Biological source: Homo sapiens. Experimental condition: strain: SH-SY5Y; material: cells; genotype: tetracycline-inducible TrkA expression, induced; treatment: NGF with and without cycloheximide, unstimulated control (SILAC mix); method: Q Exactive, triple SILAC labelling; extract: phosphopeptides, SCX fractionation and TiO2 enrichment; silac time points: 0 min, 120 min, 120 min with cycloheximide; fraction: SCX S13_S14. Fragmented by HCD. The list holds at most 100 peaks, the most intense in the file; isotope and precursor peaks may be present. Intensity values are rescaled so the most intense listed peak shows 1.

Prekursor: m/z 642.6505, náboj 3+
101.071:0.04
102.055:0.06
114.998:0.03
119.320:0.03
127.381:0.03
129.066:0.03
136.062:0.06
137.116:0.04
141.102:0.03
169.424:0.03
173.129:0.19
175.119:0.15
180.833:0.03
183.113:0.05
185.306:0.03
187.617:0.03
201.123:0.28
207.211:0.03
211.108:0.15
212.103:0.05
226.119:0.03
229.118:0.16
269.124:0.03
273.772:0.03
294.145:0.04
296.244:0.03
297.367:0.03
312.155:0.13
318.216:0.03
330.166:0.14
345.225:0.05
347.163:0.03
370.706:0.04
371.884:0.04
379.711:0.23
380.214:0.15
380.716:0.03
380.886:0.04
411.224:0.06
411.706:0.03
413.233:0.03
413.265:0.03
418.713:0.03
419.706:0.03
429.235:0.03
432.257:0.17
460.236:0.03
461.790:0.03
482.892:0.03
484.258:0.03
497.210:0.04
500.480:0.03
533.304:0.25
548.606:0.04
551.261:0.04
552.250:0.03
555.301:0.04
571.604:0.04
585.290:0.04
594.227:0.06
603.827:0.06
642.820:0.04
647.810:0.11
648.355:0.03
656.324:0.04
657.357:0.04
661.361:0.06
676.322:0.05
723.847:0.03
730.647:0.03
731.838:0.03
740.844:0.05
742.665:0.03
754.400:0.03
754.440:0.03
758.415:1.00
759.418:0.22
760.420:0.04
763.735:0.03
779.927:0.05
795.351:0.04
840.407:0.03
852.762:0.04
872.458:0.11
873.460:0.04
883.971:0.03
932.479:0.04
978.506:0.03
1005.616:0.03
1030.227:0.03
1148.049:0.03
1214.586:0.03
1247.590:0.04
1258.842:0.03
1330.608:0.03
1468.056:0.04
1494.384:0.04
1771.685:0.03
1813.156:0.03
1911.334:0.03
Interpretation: EVTVEGPNNNNPQTSAVR
Confidence: near certain
Competing matches: n/a
PTMs: none
Mass error: +3.0 ppm
Explained intensity: 61%
Bond coverage: 12 of 17
Order taken from the database: E1-V2, E5-G6, A16-V17
Fragment annotation: 101.071 is immonium Q; 102.055 is a1; 175.119 is y1; 201.123 is a2; 211.108 is b2-H2O; 212.103 is internal-PN; 226.119 is internal-PQ; 229.118 is b2; 269.124 is internal-GPN; 312.155 is b3-H2O; 330.166 is b3; 345.225 is y3; 370.706 is y7-H2O²⁺; 379.711 is y7²⁺; 380.214 is y7²⁺+i; 380.716 is y7²⁺+2i; 411.224 is b4-H2O; 429.235 is b4; 432.257 is y4; 533.304 is y5; 647.810 is y12-NH3²⁺; 656.324 is y12²⁺; 661.361 is y6; 676.322 is y13-NH3²⁺; 740.844 is y14-NH3²⁺; 758.415 is y7; 759.418 is y7+i; 760.420 is y7+2i; 840.407 is y16-H2O²⁺; 872.458 is y8; 873.460 is y8+i; 1214.586 is y11